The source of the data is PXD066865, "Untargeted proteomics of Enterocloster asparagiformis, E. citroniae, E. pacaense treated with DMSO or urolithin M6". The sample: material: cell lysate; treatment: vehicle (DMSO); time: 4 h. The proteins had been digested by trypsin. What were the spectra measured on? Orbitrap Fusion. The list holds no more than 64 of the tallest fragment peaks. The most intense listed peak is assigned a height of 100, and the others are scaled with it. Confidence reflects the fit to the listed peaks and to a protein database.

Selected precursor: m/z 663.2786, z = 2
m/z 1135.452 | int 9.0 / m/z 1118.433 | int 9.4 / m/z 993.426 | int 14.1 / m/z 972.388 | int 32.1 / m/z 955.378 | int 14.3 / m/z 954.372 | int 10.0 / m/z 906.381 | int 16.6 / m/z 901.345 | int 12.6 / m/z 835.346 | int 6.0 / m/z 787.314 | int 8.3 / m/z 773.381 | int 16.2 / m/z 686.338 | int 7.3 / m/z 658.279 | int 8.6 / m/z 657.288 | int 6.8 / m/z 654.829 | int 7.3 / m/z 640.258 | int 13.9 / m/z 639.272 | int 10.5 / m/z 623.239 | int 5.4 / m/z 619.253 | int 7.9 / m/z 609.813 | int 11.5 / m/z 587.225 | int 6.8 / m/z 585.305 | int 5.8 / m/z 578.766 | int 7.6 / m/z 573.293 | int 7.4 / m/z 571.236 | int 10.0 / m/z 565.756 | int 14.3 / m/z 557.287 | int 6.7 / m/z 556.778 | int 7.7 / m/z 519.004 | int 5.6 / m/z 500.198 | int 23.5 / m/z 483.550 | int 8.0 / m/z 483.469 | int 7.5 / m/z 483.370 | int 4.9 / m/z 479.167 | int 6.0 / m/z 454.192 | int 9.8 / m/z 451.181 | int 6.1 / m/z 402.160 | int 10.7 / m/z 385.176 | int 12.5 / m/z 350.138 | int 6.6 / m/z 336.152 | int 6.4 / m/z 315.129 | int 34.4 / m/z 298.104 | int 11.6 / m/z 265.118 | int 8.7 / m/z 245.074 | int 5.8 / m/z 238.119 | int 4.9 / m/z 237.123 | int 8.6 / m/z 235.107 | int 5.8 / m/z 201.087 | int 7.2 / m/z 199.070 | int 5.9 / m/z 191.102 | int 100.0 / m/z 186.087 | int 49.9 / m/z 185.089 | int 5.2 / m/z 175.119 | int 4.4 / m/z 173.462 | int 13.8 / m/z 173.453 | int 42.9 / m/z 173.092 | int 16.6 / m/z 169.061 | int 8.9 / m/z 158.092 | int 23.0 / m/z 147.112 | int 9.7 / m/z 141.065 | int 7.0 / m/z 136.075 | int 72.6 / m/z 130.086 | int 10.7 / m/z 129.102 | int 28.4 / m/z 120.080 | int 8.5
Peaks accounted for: imm Y 136.075; a(2) 158.092; b(2)-NH3 169.061; y(2)-H2O 173.092; b(2) 186.087; y(2) 191.102; int(AE) 201.087; int(AY) 235.107; int(YT-CO) 237.123; int(ED) 245.074; int(YT) 265.118; b(3)-NH3 298.104; b(3) 315.129; y(3)-H2O 336.152; b(4) 402.160; int(DAYT) 451.181; int(PSAED) 500.198; int(PSAEDA) 571.236; b(7)-H2O 639.272; b(7)-NH3 640.258; b(7) 657.288; b(9) 901.345; y(9)-H2O 906.381; b(10)-H2O 954.372; b(10) 972.388; b(11)-NH3 1118.433; b(11) 1135.452
Potential peptides: {"NAESPSAEDAYTA": "99%"}
PTMs: none
Precursor mass error: +0.6 ppm
Intensity explained: 59%
Bonds covered: 7 of 12
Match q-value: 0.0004
Species: Enterocloster citroniae
Neutral mass: 1324.543 Da
Residues whose order the peaks leave open: N1-A2, P5-A7, E8-D9, T12-A13